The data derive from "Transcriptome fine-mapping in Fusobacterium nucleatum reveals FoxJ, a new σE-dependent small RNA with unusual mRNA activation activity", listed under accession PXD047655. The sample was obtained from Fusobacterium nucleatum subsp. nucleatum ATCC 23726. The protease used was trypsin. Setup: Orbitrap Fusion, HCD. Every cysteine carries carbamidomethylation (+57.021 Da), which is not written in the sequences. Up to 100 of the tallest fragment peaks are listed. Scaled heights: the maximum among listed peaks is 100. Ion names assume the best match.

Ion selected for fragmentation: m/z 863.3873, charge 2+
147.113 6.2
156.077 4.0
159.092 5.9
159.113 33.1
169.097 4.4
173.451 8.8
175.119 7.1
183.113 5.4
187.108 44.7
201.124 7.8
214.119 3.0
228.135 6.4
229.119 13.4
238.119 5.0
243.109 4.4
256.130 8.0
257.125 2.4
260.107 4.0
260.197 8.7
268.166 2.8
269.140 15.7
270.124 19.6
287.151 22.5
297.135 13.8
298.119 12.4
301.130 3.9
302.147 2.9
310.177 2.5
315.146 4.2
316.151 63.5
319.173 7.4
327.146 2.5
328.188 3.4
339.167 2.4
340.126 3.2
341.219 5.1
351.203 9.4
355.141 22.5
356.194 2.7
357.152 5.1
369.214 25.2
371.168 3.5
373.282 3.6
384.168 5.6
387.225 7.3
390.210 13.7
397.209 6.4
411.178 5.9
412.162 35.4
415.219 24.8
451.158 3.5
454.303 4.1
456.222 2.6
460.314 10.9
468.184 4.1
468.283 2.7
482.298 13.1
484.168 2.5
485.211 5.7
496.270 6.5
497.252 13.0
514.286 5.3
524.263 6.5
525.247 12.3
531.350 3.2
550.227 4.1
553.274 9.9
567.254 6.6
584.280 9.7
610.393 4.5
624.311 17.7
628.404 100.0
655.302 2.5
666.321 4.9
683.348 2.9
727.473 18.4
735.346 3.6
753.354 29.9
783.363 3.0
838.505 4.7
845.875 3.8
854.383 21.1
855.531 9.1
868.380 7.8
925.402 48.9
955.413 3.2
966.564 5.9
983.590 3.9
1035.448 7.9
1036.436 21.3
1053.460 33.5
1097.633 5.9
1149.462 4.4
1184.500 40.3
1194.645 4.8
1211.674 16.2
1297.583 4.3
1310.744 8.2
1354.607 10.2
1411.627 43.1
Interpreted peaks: [(159.09, "imm. W"), (175.12, "y1"), (228.14, "int GGL"), (260.11, "int MQ"), (287.15, "a2"), (297.14, "b2-H2O"), (298.12, "b2-NH3"), (301.13, "int WGG"), (302.15, "y3-NH3"), (315.15, "b2"), (319.17, "y3"), (355.14, "b3-NH3"), (390.21, "y4"), (411.18, "b4-H2O"), (412.16, "b4-NH3"), (524.26, "b5-H2O"), (525.25, "b5-NH3"), (553.27, "y5"), (624.31, "y6"), (655.30, "b6-H2O"), (735.35, "y7-H2O"), (753.35, "y7"), (783.36, "b7-H2O"), (854.38, "prec-H2O++"), (868.38, "y8"), (925.40, "y9"), (955.41, "b9-H2O"), (1035.45, "y10-H2O"), (1036.44, "y10-NH3"), (1053.46, "y10"), (1184.50, "y11"), (1297.58, "y12"), (1354.61, "y13"), (1411.63, "y14")]
Sequence: QWGGLMQGDEAYAGSR
ID confidence: 0.99
Close rivals: -
Mods: none
Mass error: +1.4 ppm
Intensity explained: 43%
Protein: Tyrosine phenol-lyase (tpl, Q8RHM6)
Protein's organism: Fusobacterium nucleatum
Precursor neutral mass: 1724.760 Da
Residues whose order the peaks leave open: Q1-W2, G14-S15
Probable second peptide in the scan: SVEVVNNQQVPASLIK/2 at m/z 862.98, with y1 147.11, b2 187.11, y2 260.20, b3 316.15, y3 373.28, b4 415.22, y4 460.31, b5 514.29, y5 531.35, y6 628.40, y7 727.47, y8 855.53, y9 983.59, y10 1097.63, y11 1211.67, y12 1310.74